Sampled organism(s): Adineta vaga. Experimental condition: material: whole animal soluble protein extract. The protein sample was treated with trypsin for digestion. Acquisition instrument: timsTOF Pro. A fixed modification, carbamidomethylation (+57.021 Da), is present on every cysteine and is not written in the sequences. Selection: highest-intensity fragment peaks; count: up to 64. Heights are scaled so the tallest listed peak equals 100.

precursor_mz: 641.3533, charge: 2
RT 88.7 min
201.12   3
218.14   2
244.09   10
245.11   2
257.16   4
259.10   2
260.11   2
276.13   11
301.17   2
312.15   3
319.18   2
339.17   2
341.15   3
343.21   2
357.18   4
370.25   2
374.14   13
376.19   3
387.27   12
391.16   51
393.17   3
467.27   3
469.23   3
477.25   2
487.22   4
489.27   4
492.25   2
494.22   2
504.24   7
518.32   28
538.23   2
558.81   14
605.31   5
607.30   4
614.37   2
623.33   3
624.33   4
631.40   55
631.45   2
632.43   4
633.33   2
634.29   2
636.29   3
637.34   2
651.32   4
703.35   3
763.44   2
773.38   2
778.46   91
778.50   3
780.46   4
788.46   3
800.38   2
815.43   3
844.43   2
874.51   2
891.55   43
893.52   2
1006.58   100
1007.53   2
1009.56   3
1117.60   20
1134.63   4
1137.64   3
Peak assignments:
244.09,internal QD
257.16,y2-NH3+
259.10,b2-NH3+
276.13,b2+
357.18,internal QDL
370.25,y3-NH3+
374.14,b3-NH3+
376.19,internal DLF
387.27,y3+
391.16,b3+
487.22,b4-NH3+
489.27,internal DLFI
504.24,b4+
518.32,y4+
558.81,y9-H2O++
614.37,y5-NH3+
631.40,y5+
634.29,b5-NH3+
651.32,b5+
778.46,y6+
874.51,y7-NH3+
891.55,y7+
1006.58,y8+
1117.60,y9-NH3+
1134.63,y9+
Proposed sequence: FQDLFIMLVR
Confidence: 0.50
Alternative assignments: FQDLFLMLVR (0.50)
The sequence fits with Ile and with Leu.
Observed mass: 1280.692 Da